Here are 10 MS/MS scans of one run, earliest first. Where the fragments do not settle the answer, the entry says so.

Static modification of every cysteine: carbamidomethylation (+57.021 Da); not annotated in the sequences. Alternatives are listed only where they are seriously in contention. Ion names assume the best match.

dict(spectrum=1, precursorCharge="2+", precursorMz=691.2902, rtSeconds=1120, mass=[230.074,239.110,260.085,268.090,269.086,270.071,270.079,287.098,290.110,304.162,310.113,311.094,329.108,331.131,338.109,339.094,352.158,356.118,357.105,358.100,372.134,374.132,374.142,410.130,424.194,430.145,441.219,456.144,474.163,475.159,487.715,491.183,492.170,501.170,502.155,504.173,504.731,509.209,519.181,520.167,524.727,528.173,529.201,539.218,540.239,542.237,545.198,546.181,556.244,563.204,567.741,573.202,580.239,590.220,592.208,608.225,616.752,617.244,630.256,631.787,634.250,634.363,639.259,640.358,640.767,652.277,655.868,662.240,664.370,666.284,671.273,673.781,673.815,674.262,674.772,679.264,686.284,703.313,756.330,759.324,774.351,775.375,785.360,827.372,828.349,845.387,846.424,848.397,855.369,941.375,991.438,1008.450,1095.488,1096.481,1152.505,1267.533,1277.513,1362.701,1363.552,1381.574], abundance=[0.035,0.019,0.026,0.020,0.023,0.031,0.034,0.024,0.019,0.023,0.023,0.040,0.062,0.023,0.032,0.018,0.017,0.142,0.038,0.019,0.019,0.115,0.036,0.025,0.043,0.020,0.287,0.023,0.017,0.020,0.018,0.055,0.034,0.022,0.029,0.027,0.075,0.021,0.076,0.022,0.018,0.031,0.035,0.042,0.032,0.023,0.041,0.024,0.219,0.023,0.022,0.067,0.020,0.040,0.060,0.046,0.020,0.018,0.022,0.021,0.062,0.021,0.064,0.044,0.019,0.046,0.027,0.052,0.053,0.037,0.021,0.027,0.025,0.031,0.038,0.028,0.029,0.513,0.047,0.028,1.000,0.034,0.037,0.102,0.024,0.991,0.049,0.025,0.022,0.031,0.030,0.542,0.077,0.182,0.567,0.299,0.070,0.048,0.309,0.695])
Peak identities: 230.07 b2 | 260.09 internal DGS | 269.09 b3-H2O | 270.07 b3-NH3 | 287.10 b3 | 304.16 y2 | 356.12 b4-H2O | 357.11 b4-NH3 | 374.13 b4 | 424.19 y3-NH3 | 441.22 y3 | 504.73 y8(2+) | 519.18 b5-H2O | 520.17 b5-NH3 | 529.20 internal FDHE | 539.22 y4-NH3 | 556.24 y4 | 567.74 y10-H2O(2+) | 590.22 b6-H2O | 608.23 b6 | 662.24 b7-NH3 | 679.26 b7 | 686.28 y5-NH3 | 703.31 y5 | 756.33 y6-H2O | 774.35 y6 | 827.37 y7-H2O | 828.35 y7-NH3 | 845.39 y7 | 941.38 b9 | 991.44 y8-NH3 | 1008.45 y8 | 1095.49 y9 | 1152.51 y10 | 1267.53 y11 | 1381.57 precursor
Call: NDGSYAAFDHER
P(correct): 99%
Also possible: n/a
Mods: none
Precursor error: -2.6 ppm
From protein: Complement C3 isoform X1 (LOC106564830, A0A1S3L7F1)
Position in protein: 1052-1063
Neutral mass: 1380.566 Da

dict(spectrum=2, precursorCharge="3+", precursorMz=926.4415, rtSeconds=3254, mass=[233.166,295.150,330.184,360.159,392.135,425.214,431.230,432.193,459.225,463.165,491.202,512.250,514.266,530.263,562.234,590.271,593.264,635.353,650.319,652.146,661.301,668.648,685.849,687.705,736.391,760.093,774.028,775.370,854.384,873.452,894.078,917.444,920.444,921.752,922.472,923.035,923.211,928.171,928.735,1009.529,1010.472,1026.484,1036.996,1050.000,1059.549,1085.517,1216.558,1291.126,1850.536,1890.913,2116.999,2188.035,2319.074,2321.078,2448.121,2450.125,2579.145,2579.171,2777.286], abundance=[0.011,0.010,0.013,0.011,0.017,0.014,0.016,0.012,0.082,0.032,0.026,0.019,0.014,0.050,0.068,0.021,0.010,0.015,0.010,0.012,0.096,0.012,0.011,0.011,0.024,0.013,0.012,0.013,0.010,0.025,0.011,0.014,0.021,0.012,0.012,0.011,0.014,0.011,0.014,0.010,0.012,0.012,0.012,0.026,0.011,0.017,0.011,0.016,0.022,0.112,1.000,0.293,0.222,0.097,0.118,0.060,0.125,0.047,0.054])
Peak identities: 330.18 b3 | 360.16 internal VME | 425.21 y3 | 431.23 a4 | 459.23 b4 | 463.17 internal MEMA | 590.27 b5 | 635.35 y5 | 661.30 b6 | 685.85 y12(2+) | 736.39 y6 | 873.45 y7 | 917.44 y16(2+) | 920.44 precursor-H2O(3+) | 1010.47 y18(2+) | 1050.00 y19-H2O(2+) | 1085.52 y20-H2O(2+) | 1890.91 y17 | 2117.00 y19 | 2188.04 y20 | 2319.07 y21 | 2448.12 y22 | 2579.17 y23 | 2777.29 precursor
Call: VVMEMAPEGTQYASSSHVHTPLSYR
P(correct): 99%
Also possible: n/a
Mods: none
Precursor error: +2.8 ppm
Neutral mass: 2776.303 Da

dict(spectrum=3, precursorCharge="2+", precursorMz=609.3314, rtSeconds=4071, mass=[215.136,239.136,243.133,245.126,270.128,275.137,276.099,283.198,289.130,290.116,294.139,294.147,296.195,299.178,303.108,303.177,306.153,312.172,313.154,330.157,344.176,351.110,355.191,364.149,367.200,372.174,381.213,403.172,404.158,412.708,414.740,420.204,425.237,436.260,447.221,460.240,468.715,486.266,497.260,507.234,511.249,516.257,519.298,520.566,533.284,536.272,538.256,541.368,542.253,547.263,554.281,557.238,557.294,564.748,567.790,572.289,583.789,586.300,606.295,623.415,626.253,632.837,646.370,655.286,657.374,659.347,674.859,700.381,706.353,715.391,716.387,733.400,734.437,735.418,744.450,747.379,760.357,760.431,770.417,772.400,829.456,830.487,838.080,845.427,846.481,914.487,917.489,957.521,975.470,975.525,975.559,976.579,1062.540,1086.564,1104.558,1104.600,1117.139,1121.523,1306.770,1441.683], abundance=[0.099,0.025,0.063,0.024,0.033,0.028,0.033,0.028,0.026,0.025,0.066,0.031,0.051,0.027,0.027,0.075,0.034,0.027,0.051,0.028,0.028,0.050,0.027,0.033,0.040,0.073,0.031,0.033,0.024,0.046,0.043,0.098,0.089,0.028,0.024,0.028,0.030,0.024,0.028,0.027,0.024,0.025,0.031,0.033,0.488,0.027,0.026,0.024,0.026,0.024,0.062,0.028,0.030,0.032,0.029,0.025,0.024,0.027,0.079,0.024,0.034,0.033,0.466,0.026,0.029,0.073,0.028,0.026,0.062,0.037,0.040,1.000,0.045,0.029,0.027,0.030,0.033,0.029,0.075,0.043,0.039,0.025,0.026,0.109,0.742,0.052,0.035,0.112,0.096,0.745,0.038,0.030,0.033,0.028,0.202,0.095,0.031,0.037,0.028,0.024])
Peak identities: 215.14 a2 | 243.13 b2 | 289.13 y2-NH3 | 344.18 a3 | 367.20 y6(2+) | 372.17 b3 | 403.17 y3-NH3 | 414.74 y7-H2O(2+) | 420.20 y3 | 516.26 y4-NH3 | 533.28 y4 | 554.28 b5-H2O | 572.29 b5 | 646.37 y5 | 715.39 y6-H2O | 733.40 y6 | 829.46 y7-NH3 | 846.48 y7 | 957.52 y8-H2O | 975.53 y8 | 1086.56 y9-H2O | 1104.56 y9
Call: LEELSLINMR
P(correct): 99%
Also possible: n/a
Mods: none
Precursor error: -0.3 ppm
Neutral mass: 1216.648 Da

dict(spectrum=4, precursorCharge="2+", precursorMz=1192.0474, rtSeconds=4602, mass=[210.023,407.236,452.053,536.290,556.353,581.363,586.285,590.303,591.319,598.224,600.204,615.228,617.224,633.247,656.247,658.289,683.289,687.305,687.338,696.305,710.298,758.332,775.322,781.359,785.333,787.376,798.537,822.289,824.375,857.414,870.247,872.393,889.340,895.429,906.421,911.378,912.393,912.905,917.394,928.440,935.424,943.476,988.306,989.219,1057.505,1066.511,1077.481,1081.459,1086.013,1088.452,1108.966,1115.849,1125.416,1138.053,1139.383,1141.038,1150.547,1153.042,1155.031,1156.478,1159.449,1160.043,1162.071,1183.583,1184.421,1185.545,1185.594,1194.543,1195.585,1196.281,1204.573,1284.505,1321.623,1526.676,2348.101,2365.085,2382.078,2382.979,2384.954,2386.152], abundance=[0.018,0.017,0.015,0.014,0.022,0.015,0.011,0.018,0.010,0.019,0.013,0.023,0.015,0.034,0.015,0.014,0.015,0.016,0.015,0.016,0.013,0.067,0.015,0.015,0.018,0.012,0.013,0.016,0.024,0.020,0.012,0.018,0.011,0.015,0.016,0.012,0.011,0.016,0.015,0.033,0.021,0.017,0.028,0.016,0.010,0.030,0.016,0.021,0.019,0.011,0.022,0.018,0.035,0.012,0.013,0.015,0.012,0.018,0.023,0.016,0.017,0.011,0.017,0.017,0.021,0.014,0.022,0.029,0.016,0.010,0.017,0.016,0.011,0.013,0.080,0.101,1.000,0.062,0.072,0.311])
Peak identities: 615.23 b7-H2O | 633.25 b7 | 687.31 y5 | 758.33 y6 | 857.41 y7 | 917.39 b10-NH3 | 928.44 y8 | 1081.46 b11 | 1155.03 y21-NH3(2+) | 1160.04 precursor-CH4SO(2+) | 1185.55 y10-H2O | 1526.68 b15
Call: GGDSSTQSTIM(+15.99)VFQAVAEYM(+15.99)TK
P(correct): 90%
Also possible: n/a
Mods: oxidation on M11 and oxidation on M20
Precursor error: +3.5 ppm
Neutral mass: 2382.080 Da

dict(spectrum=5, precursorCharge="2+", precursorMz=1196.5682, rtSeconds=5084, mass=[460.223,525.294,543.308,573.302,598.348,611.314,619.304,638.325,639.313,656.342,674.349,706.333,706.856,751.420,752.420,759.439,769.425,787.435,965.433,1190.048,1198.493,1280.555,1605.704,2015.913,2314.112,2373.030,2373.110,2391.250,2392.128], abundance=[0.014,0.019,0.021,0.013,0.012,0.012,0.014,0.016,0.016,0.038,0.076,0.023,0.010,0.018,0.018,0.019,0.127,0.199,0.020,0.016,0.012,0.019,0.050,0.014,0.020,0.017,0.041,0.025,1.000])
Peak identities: 460.22 internal LSQM | 525.29 b5-H2O | 543.31 b5 | 619.30 y6 | 656.34 b6-H2O | 674.35 b6 | 706.33 y7 | 759.44 a7 | 769.43 b7-H2O | 787.44 b7 | 965.43 y9 | 1280.56 y12 | 1605.70 y15 | 2392.13 precursor
Call: LTLSQMIPDLDAECVSAASDQK
P(correct): 90%
Also possible: n/a
Mods: only the fixed ones
Precursor error: -3.3 ppm
Neutral mass: 2391.122 Da

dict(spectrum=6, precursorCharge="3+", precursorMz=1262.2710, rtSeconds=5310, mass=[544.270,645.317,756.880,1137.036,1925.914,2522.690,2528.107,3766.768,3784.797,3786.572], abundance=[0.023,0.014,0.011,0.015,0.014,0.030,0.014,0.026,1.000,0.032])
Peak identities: 544.27 y5 | 645.32 y6 | 756.88 y15(2+) | 1137.04 b20(2+) | 1925.91 y19 | 3784.80 precursor
Call: YFKPGMPFDVSVYITNPDNSPASGVEIDVTPDNAK
P(correct): 60%
Also possible: other (prob. 40%)
Neutral mass: 3783.791 Da

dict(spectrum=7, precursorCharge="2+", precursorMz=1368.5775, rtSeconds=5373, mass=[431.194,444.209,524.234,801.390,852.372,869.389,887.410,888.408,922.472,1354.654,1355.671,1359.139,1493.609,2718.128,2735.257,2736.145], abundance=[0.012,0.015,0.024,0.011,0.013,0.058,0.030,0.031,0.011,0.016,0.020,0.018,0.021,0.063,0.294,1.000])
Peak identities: 444.21 b4 | 524.23 y4 | 869.39 b8-H2O | 887.41 b8 | 888.41 b8 isotope | 2736.15 precursor
Call: ENTVTNDLPMEGFEDEDYIDFDK
P(correct): 60%
Also possible: other (prob. 40%)
Neutral mass: 2735.140 Da

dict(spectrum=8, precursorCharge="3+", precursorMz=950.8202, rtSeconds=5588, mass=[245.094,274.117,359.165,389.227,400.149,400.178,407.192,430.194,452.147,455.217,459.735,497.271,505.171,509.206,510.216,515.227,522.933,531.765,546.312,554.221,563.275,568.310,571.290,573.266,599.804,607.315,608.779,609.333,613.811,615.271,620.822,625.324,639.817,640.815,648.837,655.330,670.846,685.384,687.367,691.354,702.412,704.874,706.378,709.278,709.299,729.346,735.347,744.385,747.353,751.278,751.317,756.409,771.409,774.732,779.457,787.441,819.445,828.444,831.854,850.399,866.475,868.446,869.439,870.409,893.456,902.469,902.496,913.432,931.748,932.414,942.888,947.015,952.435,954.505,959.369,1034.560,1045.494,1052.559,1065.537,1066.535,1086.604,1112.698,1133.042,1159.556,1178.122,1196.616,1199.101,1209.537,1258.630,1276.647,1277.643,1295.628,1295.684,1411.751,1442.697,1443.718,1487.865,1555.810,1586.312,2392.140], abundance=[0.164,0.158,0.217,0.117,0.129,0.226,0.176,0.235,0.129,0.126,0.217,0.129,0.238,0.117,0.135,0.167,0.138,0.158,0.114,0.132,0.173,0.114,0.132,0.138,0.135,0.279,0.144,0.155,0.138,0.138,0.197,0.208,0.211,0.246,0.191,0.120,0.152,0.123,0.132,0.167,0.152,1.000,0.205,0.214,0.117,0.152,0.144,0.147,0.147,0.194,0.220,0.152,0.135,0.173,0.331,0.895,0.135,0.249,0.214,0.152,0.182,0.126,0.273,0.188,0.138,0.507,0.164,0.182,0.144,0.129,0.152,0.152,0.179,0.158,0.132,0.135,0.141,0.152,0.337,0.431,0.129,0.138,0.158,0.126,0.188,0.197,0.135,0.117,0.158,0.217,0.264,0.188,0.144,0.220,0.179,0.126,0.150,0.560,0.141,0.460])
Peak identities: 430.19 internal SVDQ | 497.27 b5 | 509.21 internal VMYD | 568.31 internal PTQQL | 607.32 b6-H2O | 625.32 b6 | 639.82 y11-NH3(2+) | 787.44 y7 | 866.48 b8 | 902.47 y8 | 1034.56 b10-H2O | 1052.56 b10 | 1065.54 y9 | 1066.54 y9 isotope | 1276.65 y22(2+) | 1277.64 b12-H2O | 1295.63 y11 | 1295.68 b12 | 1442.70 y12 | 1555.81 b14
Call: AVQPTQQLSVDQIFVMYDSGNQLIR
P(correct): 90%
Also possible: n/a
Mods: none
Precursor error: +0.2 ppm
Neutral mass: 2849.439 Da

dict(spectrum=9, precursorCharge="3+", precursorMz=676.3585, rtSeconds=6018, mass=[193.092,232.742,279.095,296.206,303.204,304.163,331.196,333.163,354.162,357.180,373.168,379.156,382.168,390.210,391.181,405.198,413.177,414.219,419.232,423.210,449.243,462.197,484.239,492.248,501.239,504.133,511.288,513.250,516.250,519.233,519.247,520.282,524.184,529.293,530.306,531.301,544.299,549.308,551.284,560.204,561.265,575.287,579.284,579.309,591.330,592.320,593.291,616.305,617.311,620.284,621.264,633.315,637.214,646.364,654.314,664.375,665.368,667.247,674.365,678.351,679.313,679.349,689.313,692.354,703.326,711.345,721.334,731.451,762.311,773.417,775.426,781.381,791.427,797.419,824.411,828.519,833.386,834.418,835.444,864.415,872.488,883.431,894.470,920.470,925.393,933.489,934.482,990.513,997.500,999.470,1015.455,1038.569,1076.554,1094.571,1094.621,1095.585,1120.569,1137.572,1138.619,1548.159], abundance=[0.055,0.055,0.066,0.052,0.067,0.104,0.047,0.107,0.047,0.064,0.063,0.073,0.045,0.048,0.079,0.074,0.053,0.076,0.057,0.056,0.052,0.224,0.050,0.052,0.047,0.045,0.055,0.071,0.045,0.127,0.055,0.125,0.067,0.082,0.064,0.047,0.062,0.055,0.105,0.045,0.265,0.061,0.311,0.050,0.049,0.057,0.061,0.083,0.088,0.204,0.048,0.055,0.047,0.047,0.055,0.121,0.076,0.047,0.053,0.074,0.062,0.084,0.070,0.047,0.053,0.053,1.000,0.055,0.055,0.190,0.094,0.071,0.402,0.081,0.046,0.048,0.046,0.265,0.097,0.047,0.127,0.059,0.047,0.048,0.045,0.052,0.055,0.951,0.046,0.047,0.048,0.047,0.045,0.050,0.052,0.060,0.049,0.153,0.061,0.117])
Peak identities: 304.16 internal VFG | 373.17 y3-NH3 | 501.24 y4-H2O | 511.29 b6-H2O | 519.25 y4 | 529.29 b6 | 620.28 y5 | 692.35 b7 | 703.33 y6-H2O | 721.33 y6 | 773.42 b8-H2O | 791.43 b8 | 834.42 y7 | 872.49 b9-H2O | 933.49 y8 | 990.51 y9 | 1094.57 b11 | 1120.57 y10-NH3 | 1137.57 y10
Call: IVTGTGYVVFGVITTENEK
P(correct): 99%
Also possible: n/a
Mods: none
Precursor error: -4.2 ppm
From protein: Complement C3 (LOC106595495, A0A1S3QRL5)
Position in protein: 278-296
Neutral mass: 2026.054 Da

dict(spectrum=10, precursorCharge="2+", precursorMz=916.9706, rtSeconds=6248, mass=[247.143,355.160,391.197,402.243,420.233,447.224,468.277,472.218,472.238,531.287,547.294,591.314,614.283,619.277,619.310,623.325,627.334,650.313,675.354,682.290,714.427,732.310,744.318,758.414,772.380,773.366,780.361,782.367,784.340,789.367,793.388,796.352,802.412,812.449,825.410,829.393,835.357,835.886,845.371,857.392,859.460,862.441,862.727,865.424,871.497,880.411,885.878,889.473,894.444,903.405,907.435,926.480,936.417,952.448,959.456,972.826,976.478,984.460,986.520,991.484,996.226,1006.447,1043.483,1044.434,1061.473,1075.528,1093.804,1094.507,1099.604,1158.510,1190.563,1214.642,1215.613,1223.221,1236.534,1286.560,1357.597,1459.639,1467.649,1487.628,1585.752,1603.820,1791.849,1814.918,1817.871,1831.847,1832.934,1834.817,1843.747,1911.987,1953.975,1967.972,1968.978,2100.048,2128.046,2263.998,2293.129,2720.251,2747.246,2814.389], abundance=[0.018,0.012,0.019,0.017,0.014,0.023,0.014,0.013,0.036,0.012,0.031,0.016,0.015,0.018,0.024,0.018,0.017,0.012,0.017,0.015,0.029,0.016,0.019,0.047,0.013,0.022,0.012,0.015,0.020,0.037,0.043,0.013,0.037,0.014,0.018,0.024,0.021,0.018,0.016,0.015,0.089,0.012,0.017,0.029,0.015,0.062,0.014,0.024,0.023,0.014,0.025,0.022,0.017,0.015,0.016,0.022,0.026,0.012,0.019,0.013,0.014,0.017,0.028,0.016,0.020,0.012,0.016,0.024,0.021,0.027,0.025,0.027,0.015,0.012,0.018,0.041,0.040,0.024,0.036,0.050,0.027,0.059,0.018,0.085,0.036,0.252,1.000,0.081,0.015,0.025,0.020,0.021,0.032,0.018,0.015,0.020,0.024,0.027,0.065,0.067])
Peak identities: 402.24 y4 | 472.24 b4 | 531.29 y5 | 591.31 a5 | 619.31 b5 | 627.33 y6-NH3 | 758.41 y7 | 829.39 b7-H2O | 859.46 y15(2+) | 871.50 y8 | 986.52 y9 | 1075.53 b9 | 1099.60 y10 | 1214.64 y11 | 1832.93 precursor
Call: DLKDFDLDINLEVAGR
P(correct): 90%
Also possible: n/a
Mods: none
Precursor error: -2.7 ppm
Neutral mass: 1831.927 Da

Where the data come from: Digestion was done with trypsin. Data were collected on timsTOF Pro.